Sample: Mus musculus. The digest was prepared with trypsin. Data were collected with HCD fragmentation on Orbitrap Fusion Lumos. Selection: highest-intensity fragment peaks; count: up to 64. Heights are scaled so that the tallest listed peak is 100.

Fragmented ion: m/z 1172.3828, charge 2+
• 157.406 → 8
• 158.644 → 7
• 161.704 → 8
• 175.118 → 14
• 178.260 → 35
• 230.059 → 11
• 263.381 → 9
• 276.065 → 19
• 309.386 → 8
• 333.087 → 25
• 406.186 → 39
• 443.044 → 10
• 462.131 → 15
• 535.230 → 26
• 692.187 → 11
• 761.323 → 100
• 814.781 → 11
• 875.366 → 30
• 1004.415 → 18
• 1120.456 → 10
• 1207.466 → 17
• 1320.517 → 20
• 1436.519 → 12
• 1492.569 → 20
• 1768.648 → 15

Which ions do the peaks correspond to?
175.118 y1; 276.065 b2; 333.087 b3; 406.186 y3; 462.131 b4; 535.230 y4; 692.187 b6; 761.323 y6; 875.366 y7; 1004.415 y8; 1320.517 y11; 1492.569 y13

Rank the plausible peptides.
{"C(+57.02)DGEDDC(+57.02)GDNSDENPEEC(+57.02)AR": "99%"}

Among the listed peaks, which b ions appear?
b2, b3, b4 and b6.

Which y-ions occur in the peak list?
y1, y3, y4, y6, y7, y8, y11 and y13.

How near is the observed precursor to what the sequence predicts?
Referenced to the computed m/z of 1172.3870, the error is -3.6 ppm.

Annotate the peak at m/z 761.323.
m/z 761.323 is assigned as y6, that is, the last 6 residues (PEECAR), charge 1+.